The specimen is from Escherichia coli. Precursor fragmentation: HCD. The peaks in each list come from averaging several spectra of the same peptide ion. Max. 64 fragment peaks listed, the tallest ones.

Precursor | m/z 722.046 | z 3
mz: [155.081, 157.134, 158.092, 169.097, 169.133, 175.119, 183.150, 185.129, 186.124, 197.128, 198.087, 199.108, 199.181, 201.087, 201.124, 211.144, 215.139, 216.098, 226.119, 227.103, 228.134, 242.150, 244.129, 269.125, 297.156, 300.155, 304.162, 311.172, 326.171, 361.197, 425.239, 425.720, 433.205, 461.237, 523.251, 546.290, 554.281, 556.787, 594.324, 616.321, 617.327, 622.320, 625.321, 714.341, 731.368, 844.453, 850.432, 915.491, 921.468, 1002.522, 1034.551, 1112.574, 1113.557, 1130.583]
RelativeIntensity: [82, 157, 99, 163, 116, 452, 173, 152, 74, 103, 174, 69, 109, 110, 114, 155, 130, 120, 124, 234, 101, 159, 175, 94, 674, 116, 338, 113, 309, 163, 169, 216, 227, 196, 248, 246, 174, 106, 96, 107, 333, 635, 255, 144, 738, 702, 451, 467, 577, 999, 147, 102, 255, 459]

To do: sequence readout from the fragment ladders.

With a charge of 3+, the precursor at m/z 722.046 amounts to 2163.116 Da as a neutral molecule.

Reading the y ions from the C-terminus, with water plus a proton (19.018) as the start:
y1 175.119: +156.101 = R
y2 304.162: +129.043 = E
y3 433.205: +129.043 = E
y4 546.290: +113.085 = L/I
y5 617.327: +71.037 = A
y6 731.368: +114.041 = N
y7 844.453: +113.085 = L/I
y8 915.491: +71.038 = A
y9 1002.522: +87.031 = S
y10 1130.583: +128.061 = Q
From: last y ion; to: whole peptide (MH+); difference: 1033.54 = unidentified residues

Start at 1.007 (a proton) and follow the b series from the N-terminus:
b2 169.097: +168.090 = a gap consistent with A + P
b3 297.156: +128.059 = Q
b5 523.251: +226.095 = a gap consistent with E + P
b6 622.320: +99.069 = V
b8 850.432: +228.112 = a gap consistent with D + L/I, or E + V, or M + P
b9 921.468: +71.036 = A
b10 1034.551: +113.083 = L/I

From these steps alone: {168.090}Q{226.095}V{228.112}ALQSALNALEER. Mass does not tell L from I, so L stands for either.

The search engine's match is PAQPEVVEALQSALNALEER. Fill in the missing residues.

PA accounts for the 168.090 gap (calc. 168.090).
PE accounts for the 226.095 gap (calc. 226.095).
VE accounts for the 228.112 gap (calc. 228.111).
Its calculated mass is 2163.117 Da, and the precursor gives 2163.116.

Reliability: very strong, 99%
What each peak is:
mz,ion
157.134,internal AL-CO
158.092,y1-NH3
169.097,b2
175.119,y1
185.129,internal AL
198.087,internal QS-H2O
199.108,internal PE-CO
201.087,internal EA
216.098,internal QS
226.119,internal QP
227.103,internal PE
228.134,internal LN
242.150,internal LQ
297.156,b3
300.155,internal VEA
304.162,y2
326.171,internal PEV
425.239,internal PEVV
433.205,y3
523.251,b5
546.290,y4
554.281,internal PEVVE
556.787,y10-H2O^2+
594.324,a6
617.327,y5
622.320,b6
625.321,internal PEVVEA
714.341,y6-NH3
731.368,y6
844.453,y7
850.432,b8
915.491,y8
921.468,b9
1002.522,y9
1034.551,b10
1112.574,y10-H2O
1113.557,y10-NH3
1130.583,y10